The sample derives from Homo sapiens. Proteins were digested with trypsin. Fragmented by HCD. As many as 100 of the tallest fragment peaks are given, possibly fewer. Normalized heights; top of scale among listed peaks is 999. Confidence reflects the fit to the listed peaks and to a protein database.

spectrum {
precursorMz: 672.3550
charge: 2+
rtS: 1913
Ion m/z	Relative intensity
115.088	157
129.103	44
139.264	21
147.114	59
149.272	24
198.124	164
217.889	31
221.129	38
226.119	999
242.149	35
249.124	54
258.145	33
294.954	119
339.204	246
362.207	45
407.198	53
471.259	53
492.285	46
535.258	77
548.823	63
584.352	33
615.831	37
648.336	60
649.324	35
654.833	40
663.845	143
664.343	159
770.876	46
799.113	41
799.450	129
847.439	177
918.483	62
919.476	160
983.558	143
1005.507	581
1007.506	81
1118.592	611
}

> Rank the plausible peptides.
PQLSAAQLQMEK - near certain

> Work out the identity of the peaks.
129.103 y1-H2O; 147.114 y1; 198.124 a2; 226.119 b2; 242.149 internal QL; 258.145 y2-H2O; 339.204 b3; 407.198 y3; 535.258 y4; 648.336 y5; 663.845 parent-NH3^2; 664.343 parent-NH3^2 13C; 847.439 y7; 918.483 y8; 1005.507 y9; 1118.592 y10

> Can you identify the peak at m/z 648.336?
Identity of m/z 648.336: y5 - the last 5 residues (LQMEK), charge 1+.

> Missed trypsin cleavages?
Count: 0.